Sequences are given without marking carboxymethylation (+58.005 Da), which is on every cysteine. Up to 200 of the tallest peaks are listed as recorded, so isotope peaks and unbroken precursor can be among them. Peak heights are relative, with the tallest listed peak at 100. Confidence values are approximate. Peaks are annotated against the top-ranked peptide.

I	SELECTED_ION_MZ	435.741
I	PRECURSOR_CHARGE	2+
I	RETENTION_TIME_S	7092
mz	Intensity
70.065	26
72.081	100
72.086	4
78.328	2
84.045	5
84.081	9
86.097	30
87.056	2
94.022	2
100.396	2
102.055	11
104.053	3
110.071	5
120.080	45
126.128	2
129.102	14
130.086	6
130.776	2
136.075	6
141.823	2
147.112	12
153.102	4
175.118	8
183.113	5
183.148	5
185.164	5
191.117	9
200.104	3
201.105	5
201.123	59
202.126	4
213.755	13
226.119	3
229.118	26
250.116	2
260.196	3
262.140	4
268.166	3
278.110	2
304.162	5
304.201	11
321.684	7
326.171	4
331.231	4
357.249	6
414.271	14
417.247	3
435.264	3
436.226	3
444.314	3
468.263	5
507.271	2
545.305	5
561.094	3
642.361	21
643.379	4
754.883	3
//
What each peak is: 147.112 -> y1 | 260.196 -> y2 | 357.249 -> y3 | 414.271 -> y4 | 545.305 -> y5 | 642.361 -> y6 | 321.684 -> y6^2 | 229.118 -> b2 | 326.171 -> b3 | 129.102 -> y1-H2O | 130.086 -> y1-NH3 | 201.123 -> a2 | 268.166 -> internal GPL | 70.065 -> Imm-P | 72.081 -> Imm-V | 84.045 -> Imm-E-H2O | 84.081 -> Imm-K-NH3 | 86.097 -> Imm-L/I | 102.055 -> Imm-E | 104.053 -> Imm-M | 202.126 -> a2+i
Peptide: VEPMGPLK
Match confidence: near certain, 99%
PTMs: none; Monoisotopic mass: 869.4681 Da; Intensity explained: 66%; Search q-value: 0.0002; Measured neutral mass: 869.467 Da

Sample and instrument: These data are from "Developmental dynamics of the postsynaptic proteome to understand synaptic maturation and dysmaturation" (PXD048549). The study covers Callithrix jacchus and Mus musculus. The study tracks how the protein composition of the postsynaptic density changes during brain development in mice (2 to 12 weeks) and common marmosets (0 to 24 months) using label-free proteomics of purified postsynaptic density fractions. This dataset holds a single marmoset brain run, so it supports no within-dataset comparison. Sample details: health: normal; time: adult; extract: postsynaptic density fraction. Protein cleavage by trypsin. Mass spectrometer Q Exactive HF-X, fragmentation HCD.